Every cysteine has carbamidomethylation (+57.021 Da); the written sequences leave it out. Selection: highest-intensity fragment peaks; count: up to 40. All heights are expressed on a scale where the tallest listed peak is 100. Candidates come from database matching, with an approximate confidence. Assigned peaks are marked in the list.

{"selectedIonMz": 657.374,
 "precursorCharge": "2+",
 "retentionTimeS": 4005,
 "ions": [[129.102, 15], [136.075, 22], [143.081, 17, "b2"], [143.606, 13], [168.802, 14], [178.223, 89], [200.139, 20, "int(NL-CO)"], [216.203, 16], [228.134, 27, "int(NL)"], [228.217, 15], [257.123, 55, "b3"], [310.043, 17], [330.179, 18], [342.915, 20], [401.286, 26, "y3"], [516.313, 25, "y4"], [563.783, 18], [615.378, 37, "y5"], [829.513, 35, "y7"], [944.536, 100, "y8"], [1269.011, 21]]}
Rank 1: AANLDTIVDLLR, confident
Backbone bonds with an ion: 7 of 11
Source protein: Nitrilase/cyanide hydratase and apolipoprotein N-acyltransferase (MSMEG_3347, A0QXL6)
Position in protein: 17-28
Measured neutral mass: 1312.733 Da
Stretches of unproven order: T6-I7, L10-R12

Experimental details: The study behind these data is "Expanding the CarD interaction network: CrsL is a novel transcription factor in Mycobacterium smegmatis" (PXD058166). Taxonomy: Mycolicibacterium smegmatis. FLAG pull-downs were used to find interaction partners of the essential transcription factor CarD and of ApeB in Mycobacterium smegmatis. Eluates from CarD-FLAG, ApeB-FLAG and untagged wild-type strains were analysed at exponential and stationary growth phase, one run each. The digestion used trypsin. The mass spectrometer used was Orbitrap Fusion Lumos, with HCD as the fragmentation method.